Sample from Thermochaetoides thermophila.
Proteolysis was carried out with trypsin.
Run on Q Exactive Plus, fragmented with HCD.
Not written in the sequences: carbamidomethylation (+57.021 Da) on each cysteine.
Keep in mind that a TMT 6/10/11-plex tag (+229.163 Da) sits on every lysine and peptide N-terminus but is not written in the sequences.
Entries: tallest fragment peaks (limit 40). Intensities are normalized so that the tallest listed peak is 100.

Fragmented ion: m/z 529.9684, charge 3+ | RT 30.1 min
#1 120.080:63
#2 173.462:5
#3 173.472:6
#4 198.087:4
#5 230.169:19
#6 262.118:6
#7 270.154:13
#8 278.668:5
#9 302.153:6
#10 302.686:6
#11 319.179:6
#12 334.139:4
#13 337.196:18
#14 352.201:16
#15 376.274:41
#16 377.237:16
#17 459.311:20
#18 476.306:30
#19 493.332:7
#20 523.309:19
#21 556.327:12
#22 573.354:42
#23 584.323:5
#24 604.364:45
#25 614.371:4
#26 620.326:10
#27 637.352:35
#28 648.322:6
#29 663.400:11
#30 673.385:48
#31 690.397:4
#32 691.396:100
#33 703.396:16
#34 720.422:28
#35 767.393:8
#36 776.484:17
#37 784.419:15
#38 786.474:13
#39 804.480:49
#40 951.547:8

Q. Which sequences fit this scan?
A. FVQSLFNM(ox)K
Match probability: 99%

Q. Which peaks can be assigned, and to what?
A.
y1+	376.27
y2+	523.31
y3+	637.35
y3++	319.18
y4+	784.42
b1+	377.24
b2+	476.31
b3+	604.36
b4+	691.40
b5+	804.48
b6+	951.55
y2-CH4SO+	459.31
y3-CH4SO+	573.35
y3-NH3+	620.33
y4-CH4SO+	720.42
y4-NH3+	767.39
b4-H2O+	673.39
b5-H2O+	786.47
a4+	663.40
a5+	776.48
internal FN	262.12
imm. F	120.08
tag ion	230.17